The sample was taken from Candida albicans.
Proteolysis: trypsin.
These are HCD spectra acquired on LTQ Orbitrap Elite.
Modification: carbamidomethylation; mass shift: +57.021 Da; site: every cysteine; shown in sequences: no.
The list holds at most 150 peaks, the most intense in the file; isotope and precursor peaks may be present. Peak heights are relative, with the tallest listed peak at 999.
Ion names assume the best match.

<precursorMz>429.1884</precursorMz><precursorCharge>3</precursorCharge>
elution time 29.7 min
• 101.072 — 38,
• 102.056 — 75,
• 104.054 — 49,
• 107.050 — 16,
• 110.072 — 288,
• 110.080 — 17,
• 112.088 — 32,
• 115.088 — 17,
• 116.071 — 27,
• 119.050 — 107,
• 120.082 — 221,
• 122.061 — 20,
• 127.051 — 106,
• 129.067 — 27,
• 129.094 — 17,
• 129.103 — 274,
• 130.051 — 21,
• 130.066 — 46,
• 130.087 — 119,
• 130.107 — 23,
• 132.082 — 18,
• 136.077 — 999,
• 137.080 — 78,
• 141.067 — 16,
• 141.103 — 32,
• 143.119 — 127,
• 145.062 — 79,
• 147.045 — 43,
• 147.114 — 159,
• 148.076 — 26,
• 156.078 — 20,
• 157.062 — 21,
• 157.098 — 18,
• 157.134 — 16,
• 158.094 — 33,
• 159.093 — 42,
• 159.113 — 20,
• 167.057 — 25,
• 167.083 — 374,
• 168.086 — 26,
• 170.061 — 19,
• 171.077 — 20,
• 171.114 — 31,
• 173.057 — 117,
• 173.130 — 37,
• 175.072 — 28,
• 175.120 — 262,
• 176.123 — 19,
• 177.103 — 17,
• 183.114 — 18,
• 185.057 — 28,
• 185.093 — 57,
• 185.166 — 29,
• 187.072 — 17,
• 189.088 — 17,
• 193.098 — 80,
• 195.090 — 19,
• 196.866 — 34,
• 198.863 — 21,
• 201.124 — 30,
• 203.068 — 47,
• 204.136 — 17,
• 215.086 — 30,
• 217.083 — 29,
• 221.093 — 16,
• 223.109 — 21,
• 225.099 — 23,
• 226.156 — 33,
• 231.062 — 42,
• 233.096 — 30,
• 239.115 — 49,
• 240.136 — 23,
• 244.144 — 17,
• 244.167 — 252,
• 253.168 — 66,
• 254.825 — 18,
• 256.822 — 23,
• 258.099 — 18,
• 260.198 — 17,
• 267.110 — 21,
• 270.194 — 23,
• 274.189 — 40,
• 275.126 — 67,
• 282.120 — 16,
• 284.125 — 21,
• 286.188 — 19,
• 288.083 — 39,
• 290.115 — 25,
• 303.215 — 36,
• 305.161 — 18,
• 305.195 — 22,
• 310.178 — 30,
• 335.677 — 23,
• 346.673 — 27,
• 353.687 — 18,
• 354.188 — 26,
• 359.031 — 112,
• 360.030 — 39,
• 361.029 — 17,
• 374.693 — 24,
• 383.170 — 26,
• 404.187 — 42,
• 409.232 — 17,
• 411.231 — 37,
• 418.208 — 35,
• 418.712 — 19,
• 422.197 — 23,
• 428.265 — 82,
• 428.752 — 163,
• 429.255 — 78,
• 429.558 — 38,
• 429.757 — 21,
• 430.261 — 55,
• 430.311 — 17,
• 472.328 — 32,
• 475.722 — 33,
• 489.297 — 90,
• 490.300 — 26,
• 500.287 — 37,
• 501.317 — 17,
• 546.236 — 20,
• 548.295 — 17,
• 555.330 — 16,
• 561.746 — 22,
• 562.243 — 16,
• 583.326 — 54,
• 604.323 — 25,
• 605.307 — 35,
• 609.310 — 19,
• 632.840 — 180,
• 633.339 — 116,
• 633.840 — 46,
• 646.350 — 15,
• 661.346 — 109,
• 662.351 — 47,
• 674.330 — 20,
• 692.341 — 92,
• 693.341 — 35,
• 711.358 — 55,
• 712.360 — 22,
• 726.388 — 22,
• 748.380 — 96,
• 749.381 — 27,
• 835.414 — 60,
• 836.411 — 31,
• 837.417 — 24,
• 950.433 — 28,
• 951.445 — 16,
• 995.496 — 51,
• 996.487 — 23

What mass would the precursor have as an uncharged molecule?
The neutral mass is 1284.543 Da, from (m/z − 1.00728) × 3.

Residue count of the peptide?
Residue count: 11.

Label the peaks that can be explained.
y1 175.120, y2 303.215, y3 489.297, y4 604.323, y5 661.346, y6 748.380, y6(2+) 374.693, y7 835.414, y7(2+) 418.208, y8 950.433, y8(2+) 475.722, y10(2+) 561.746, b2 221.093, y1-17 158.094, y2-17 286.188, a2 193.098, internal GDD 288.083, immonium R-17 112.088, immonium Y 136.077, immonium W 159.093, immonium Y isotope 137.080, y1 isotope 176.123, y7(2+) isotope 418.712, y3 isotope 490.300, y10(2+) isotope 562.243, y5 isotope 662.351, y6 isotope 749.381, y7 isotope 836.411, y7 2nd isotope 837.417, y8 isotope 951.445

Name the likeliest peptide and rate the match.
  YGDDSSGDWKR (confidence 99%)

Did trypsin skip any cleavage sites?
Yes, 1: after K10.

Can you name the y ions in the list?
y1, y2, y3, y4, y5, y6, y7, y8 and y10.

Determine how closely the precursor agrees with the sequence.
Using the theoretical m/z of 429.1863, one obtains an error of +4.9 ppm.